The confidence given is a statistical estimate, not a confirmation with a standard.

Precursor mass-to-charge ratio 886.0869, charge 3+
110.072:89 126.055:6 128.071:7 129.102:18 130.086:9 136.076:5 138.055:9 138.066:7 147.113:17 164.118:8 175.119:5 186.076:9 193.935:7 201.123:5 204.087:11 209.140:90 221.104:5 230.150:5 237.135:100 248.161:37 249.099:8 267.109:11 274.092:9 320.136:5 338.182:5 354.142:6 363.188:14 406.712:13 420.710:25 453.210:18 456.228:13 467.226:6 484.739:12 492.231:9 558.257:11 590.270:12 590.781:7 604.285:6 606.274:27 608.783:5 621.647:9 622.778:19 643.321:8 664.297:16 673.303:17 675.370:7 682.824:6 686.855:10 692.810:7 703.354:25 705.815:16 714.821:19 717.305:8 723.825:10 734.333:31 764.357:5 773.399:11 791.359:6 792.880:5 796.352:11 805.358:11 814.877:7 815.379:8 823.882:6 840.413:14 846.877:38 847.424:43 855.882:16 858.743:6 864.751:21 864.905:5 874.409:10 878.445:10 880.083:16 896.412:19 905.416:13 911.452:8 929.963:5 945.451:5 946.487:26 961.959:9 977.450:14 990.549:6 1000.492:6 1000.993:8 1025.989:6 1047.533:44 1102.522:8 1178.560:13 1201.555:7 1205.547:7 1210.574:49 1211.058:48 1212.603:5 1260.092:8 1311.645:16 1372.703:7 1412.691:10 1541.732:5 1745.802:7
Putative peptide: HVTDHIHAGM(ox)ETTYTVLQNEDTK, 0.99
Modified residues: oxidation on M10
Molecular formula: C112H174N32O41S
Theoretical neutral mass: 2655.2235 Da
Mass error: +5.8 ppm
Share of listed intensity explained: 71%
From protein: Ceruloplasmin (CP, P00450)
Organism: Homo sapiens
Order not shown by the fragments: none
Ions assigned: 147.113 = y1; 248.161 = y2; 363.188 = y3; 492.231 = y4; 606.274 = y5; 734.333 = y6; 847.424 = y7; 946.487 = y8; 1047.533 = y9; 1311.645 = y11; 1412.691 = y12; 1541.732 = y13; 1745.802 = y15; 977.450 = y17^2+; 1102.522 = y19^2+; 1260.092 = y22^2+; 237.135 = b2; 338.182 = b3; 453.210 = b4; 590.270 = b5; 703.354 = b6; 840.413 = b7; 420.710 = b7^2+; 911.452 = b8; 456.228 = b8^2+; 484.739 = b9^2+; 558.257 = b10^2+; 622.778 = b11^2+; 673.303 = b12^2+; 723.825 = b13^2+; 805.358 = b14^2+; 855.882 = b15^2+; 905.416 = b16^2+; 961.959 = b17^2+; 1025.989 = b18^2+; 129.102 = y1-H2O; 130.086 = y1-NH3; 230.150 = y2-H2O; 717.305 = y6-NH3; 945.451 = y17-CH4SO^2+; 1201.555 = y21-H2O^2+; 664.297 = b12-H2O^2+; 714.821 = b13-H2O^2+; 796.352 = b14-H2O^2+; 846.877 = b15-H2O^2+; 896.412 = b16-H2O^2+; 209.140 = a2; 864.751 = precursor-CH4SO^3+; 880.083 = precursor-H2O^3+; 201.123 = VT internal; 354.142 = TDH internal; 467.226 = TDHI internal; 110.072 = imm(H); 136.076 = imm(Y)

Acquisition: The sample material stems from Homo sapiens. Recorded for this sample: material: blood plasma. Fragmentation: HCD.